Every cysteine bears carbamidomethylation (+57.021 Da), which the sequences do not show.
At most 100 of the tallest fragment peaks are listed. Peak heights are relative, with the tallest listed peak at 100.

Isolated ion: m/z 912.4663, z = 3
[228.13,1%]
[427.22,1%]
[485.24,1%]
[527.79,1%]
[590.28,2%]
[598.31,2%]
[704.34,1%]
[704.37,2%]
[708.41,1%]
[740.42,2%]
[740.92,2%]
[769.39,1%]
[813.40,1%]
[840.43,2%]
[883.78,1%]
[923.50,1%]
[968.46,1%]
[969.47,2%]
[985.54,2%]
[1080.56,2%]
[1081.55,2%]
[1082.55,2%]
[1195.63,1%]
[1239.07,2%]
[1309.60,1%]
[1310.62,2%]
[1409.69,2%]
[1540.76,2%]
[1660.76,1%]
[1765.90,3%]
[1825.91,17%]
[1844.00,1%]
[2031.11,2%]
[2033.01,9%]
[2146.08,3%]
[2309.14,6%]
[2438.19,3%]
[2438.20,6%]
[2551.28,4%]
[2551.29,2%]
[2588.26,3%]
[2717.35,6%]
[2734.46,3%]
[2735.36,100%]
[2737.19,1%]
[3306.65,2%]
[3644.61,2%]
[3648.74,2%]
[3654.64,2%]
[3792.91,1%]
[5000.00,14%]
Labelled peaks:
| m/z | ion |
|---|---|
| 427.22 | b4 |
| 485.24 | b8 2+ |
| 590.28 | b5 |
| 598.31 | y10 2+ |
| 704.37 | b12-H2O 2+ |
| 708.41 | y5 |
| 813.40 | y20 3+ |
| 840.43 | b7 |
| 969.47 | b8 |
| 1080.56 | y9 |
| 1082.55 | b9 |
| 1195.63 | b10 |
| 1310.62 | y11 |
| 1409.69 | y12 |
| 1540.76 | b13 |
| 2033.01 | y17 |
| 2146.08 | y18 |
| 2309.14 | y19 |
| 2438.19 | y20 |
| 2551.28 | y21 |
| 2735.36 | parent |
Candidate: SPIEYIHEIIMVDDASVDREYLK - high
PTMs: none
Formula: C122H191N29O40S
Monoisotopic mass: 2734.3524 Da
Share of listed intensity explained: 63%
Bond coverage: 14 of 22
Protein: Polypeptide N-acetylgalactosaminyltransferase (EDS130_LOCUS25932, A0A814PWS6)
Measured neutral mass: 2734.377 Da
Order not shown by the fragments: S1-P2, A15-D18, R19-K23

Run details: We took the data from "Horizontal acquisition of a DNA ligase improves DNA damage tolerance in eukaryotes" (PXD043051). Taxonomy: Adineta vaga. Sample details: material: whole animal soluble protein extract. Enzyme used for proteolysis: trypsin. Acquisition instrument: timsTOF Pro.